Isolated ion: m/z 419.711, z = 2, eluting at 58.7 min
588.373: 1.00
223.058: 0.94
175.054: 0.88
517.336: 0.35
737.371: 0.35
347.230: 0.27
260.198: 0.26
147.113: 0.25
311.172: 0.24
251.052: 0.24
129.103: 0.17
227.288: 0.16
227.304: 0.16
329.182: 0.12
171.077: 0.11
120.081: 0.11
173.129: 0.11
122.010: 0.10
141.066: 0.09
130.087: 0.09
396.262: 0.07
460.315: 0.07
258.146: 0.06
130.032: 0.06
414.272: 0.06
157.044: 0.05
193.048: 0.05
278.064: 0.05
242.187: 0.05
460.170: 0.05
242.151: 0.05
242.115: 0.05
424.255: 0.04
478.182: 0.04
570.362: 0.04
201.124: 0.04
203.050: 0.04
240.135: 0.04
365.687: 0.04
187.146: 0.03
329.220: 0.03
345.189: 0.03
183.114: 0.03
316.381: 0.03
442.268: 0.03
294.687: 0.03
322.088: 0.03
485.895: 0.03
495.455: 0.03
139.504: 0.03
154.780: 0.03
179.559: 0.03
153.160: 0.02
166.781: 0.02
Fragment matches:
y1-18	129.10
y1-17	130.09
y1	147.11
internal IS-28	173.13
internal IS-18	183.11
internal IS	201.12
a2	223.06
internal GIS-18	240.14
internal AGI	242.15
y2-18	242.19
b2	251.05
internal GIS	258.15
y2	260.20
internal C[+45.9877]AG	278.06
y6^2+	294.69
b3	322.09
internal AGIS	329.18
y3-18	329.22
y3	347.23
y4	460.32
y5	517.34
y6-18	570.36
y6	588.37
y7	737.37
Matches:
- TC[+45.9877]AGISLK [50%]
- TC[+45.9877]AGLSLK [50%]
I/L variants: identical fragment masses.
Neutral mass: 837.407 Da

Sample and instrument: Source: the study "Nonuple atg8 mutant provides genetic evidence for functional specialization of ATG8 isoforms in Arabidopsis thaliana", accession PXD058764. Taxon: Arabidopsis thaliana. Sample conditions: strain: Col-0; material: seedlings, 7-day-old; extract: streptavidin pull-down of biotinylated proteins, on-bead trypsin digest. Cleaved with trypsin. Fragmentation: HCD; instrument: Orbitrap Exploris 480.